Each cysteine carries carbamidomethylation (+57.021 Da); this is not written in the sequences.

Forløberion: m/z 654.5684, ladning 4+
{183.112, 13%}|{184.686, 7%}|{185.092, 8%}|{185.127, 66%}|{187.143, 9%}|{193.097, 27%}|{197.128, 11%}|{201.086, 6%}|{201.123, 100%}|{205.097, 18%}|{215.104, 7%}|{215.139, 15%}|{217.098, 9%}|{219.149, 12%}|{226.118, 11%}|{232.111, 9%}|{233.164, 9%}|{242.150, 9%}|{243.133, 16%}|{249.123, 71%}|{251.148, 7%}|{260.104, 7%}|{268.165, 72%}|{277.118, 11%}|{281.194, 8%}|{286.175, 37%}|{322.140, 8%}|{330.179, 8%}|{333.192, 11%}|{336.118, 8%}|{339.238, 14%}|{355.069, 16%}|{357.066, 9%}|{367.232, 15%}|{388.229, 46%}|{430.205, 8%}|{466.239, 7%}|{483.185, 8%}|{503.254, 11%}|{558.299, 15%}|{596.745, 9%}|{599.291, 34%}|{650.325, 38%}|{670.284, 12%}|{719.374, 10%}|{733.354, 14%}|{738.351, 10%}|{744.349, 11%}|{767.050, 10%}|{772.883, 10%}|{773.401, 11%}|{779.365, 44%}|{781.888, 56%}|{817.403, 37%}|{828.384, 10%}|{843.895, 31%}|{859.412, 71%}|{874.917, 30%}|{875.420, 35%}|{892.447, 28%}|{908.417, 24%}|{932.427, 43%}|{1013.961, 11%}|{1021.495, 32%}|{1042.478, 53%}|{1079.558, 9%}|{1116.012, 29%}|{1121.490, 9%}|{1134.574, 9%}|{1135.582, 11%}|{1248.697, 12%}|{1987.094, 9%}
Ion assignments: internal TV-H2O (183.11) | b2 (185.13) | internal LT-CO (187.14) | internal LT-H2O (197.13) | internal TV (201.12) | internal FG (205.10) | internal LT (215.14) | internal LE (243.13) | internal EF-CO (249.12) | internal HL (251.15) | b3-H2O (268.17) | internal EF (277.12) | b3 (286.18) | internal GYD (336.12) | b4-H2O (367.23) | y3 (388.23) | internal FGYD (483.19) | y4 (503.25) | y5 (650.33) | y12++ (733.35) | y19+++ (744.35) | y13-H2O++ (772.88) | y6 (779.37) | y13++ (781.89) | y14++ (817.40) | y15++ (874.92) | y7-NH3 (875.42) | y7 (892.45) | y16++ (932.43) | y17++ (1013.96) | y8 (1021.50) | y18++ (1042.48) | y19++ (1116.01) | y9 (1134.57) | y9 iso1 (1135.58)
Putative peptide: ALTVFGYDDAPHGHLEIEFDNVR
Posterior probability: 99%
Close rivals: none
Chemical formula: C118H171N31O37
Theoretical neutral mass: 2614.2452 Da
Precursor error: -0.3 ppm
Precursor neutral mass: 2614.244 Da

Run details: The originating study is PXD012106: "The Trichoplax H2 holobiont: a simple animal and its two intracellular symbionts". Material from Trichoplax sp. H2 was analysed. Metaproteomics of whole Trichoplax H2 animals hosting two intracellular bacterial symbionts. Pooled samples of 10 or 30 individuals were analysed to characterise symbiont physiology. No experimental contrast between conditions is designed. Sample details: material: whole animals. Proteolytic enzyme: trypsin. Setup: Q Exactive, HCD.